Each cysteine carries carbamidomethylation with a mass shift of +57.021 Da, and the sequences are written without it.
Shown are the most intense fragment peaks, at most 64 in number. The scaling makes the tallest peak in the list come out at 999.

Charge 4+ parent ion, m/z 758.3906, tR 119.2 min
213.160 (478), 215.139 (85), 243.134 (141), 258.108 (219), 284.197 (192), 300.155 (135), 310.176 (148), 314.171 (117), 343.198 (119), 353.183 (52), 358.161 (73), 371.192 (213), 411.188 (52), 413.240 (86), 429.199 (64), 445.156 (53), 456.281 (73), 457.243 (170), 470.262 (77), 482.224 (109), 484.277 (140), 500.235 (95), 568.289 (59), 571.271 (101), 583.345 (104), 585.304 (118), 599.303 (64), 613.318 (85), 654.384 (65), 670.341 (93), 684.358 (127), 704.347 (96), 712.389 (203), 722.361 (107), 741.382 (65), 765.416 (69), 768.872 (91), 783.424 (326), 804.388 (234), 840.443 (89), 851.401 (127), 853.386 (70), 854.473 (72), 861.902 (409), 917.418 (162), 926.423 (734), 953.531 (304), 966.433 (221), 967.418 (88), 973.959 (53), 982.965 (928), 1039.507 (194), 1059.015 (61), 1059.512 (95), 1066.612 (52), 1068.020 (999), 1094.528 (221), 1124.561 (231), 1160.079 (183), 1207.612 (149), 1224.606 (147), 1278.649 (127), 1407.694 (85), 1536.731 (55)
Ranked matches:
1. VLAEGLEALGILEDAEEALKDEHQFYK: almost certain
PTMs: none
Explained intensity: 86%
Bond coverage: 24 of 26
Protein: Xaa-Pro aminopeptidase (pepP, Q1DAR8)
Residues: 382-408
Observed mass: 3029.533 Da
Residues whose order the peaks leave open: V1-L2, Y26-K27
Peak annotations: 213.160 b2, 215.139 int. LE-CO, 243.134 int. LE, 258.108 int. AEG, 284.197 b3, 300.155 int. EGL, 310.176 y2, 314.171 int. LAE, 358.161 int. LED, 371.192 int. LAEG, 413.240 b4, 429.199 int. EGLE, 445.156 int. EDAE, 457.243 y3, 470.262 b5, 583.345 b6, 585.304 y4, 704.347 y11^2+, 712.389 b7, 722.361 y5, 765.416 b8-H2O, 768.872 y12^2+, 783.424 b8, 804.388 y13^2+, 851.401 y6, 853.386 y14-NH3^2+, 861.902 y14^2+, 917.418 y15-H2O^2+, 926.423 y15^2+, 953.531 b10, 966.433 y7, 973.959 y16-H2O^2+, 982.965 y16^2+, 1039.507 y17^2+, 1059.015 y18-H2O^2+, 1059.512 y18-NH3^2+, 1066.612 b11, 1068.020 y18^2+, 1094.528 y8, 1124.561 y19^2+, 1160.079 y20^2+, 1207.612 y9, 1224.606 y21^2+, 1278.649 y10, 1407.694 y11, 1536.731 y12

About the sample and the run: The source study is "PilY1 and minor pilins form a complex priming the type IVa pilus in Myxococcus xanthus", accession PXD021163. Source organism: Myxococcus xanthus DK 1622. Experimental condition: strain: DK1622 derivative. Digestion enzyme: trypsin. Instrument: Q Exactive.